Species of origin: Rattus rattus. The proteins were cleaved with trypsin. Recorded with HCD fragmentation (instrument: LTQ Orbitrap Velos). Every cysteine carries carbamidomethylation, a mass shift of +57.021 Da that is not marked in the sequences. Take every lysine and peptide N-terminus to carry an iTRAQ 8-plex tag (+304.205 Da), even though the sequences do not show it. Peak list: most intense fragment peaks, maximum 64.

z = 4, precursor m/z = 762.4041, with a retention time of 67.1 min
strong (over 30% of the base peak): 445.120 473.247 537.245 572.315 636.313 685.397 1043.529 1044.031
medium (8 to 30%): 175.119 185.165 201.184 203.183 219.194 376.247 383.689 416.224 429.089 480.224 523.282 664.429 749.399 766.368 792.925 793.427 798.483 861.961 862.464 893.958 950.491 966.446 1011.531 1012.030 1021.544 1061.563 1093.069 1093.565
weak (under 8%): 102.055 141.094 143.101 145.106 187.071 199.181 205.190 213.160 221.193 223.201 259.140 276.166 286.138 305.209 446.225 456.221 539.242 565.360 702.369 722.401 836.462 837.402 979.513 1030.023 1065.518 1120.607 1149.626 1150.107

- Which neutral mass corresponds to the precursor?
  Computed: 3045.587 Da. Method: (m/z − 1.00728) × 4.

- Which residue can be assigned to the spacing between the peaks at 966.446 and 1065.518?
  Peak-to-peak difference 99.072; matches valine (V), residue mass 99.068.

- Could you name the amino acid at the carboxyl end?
  Arginine (R).

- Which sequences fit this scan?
  AM(ox)QDAEVSKSDIGEVILVGGM(ox)TR
Assignment confidence: 0.99
Other candidates: -

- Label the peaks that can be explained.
  175.119 y1
276.166 y2
480.224 y4
537.245 y5
636.313 y6
749.399 y7
376.247 b1
523.282 b2
766.368 b4
837.402 b5
966.446 b6
1065.518 b7
792.925 b9^2
893.958 b11^2
950.491 b12^2
1043.529 b14^2
1093.069 b15^2
1149.626 b16^2
259.140 y2-NH3
416.224 y4-CH4SO
473.247 y5-CH4SO
572.315 y6-CH4SO
685.397 y7-CH4SO
798.483 y8-CH4SO
702.369 b4-CH4SO
286.138 int(DIG)
722.401 int(SKSD)
102.055 imm E
305.209 cleaved tag
793.427 b9^2 isotope
1044.031 b14^2 isotope
1093.565 b15^2 isotope

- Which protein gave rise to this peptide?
  Stress-70 protein, mitochondrial (Hspa9, P48721, Rattus norvegicus), residues 369 to 391 (shared; other genes: 1).

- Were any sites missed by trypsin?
  The missed-cleavage count is 1, with no cut after K9.